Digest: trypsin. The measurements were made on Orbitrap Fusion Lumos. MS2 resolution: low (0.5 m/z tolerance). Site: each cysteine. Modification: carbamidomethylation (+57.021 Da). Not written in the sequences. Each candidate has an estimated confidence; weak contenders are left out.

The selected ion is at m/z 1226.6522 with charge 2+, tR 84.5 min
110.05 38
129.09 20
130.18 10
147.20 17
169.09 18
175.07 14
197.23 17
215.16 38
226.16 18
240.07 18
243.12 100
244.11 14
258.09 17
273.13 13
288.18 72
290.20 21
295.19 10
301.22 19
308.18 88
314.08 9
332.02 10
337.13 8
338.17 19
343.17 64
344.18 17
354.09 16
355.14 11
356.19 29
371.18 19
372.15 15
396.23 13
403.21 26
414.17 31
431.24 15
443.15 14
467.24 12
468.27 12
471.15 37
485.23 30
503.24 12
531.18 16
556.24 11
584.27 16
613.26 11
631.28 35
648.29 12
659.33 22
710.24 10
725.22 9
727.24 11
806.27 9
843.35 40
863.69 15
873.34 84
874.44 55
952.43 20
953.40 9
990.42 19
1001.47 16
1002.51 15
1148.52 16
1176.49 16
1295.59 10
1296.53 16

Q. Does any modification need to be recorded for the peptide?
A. None to report.

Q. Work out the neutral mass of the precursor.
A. The neutral mass is 2451.290 Da, from (m/z − 1.00728) × 2.

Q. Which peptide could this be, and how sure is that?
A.
#1 ELLEQNPSFVFFKPQSFAPVK: firm

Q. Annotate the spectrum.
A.
y1+ 147.20
y3+ 343.17
y4+ 414.17
y6+ 648.29
y8+ 873.34
y9+ 1001.47
y10+ 1148.52
y11+ 1295.59
y15++ 863.69
b2+ 243.12
b3+ 356.19
b4+ 485.23
b5+ 613.26
b6+ 727.24
y1-H2O+ 129.09
y4-H2O+ 396.23
y6-NH3+ 631.28
b3-H2O+ 338.17
b4-H2O+ 467.24
b6-NH3+ 710.24
b7-H2O+ 806.27
a2+ 215.16
y8+ 13C 874.44